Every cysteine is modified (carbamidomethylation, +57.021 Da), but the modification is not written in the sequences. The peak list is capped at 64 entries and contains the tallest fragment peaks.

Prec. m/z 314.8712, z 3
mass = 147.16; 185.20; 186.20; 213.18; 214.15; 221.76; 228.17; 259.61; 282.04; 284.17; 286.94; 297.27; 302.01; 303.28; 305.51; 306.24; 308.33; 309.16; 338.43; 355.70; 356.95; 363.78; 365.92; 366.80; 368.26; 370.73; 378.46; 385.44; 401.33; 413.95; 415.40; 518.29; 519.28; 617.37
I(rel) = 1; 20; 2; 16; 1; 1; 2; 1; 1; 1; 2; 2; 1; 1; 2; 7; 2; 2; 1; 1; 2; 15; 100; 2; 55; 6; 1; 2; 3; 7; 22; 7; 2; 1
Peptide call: LVLVGDKAK (very high)
Mods: none
Calculated monoisotopic mass: 941.5910 Da
Error: +0.9 ppm
Matched intensity: 57%
Peak assignments: 185.20 (a2), 213.18 (b2 or b4++), 308.33 (b3-H2O), 365.92 (y7++), 415.40 (y8++), 518.29 (y5), 519.28 (y5 iso1)

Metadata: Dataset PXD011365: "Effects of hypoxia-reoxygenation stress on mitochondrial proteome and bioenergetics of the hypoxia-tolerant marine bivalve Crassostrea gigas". Sample from Magallana gigas. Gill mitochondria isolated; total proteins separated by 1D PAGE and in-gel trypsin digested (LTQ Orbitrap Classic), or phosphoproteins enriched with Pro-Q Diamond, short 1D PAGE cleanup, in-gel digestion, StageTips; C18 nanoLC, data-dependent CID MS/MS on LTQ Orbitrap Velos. Conditions of this sample: material: gill mitochondria; extract: phosphoprotein-enriched mitochondrial proteins. Protease for the digest: trypsin. The fragment scans are low resolution (about ±0.5 m/z).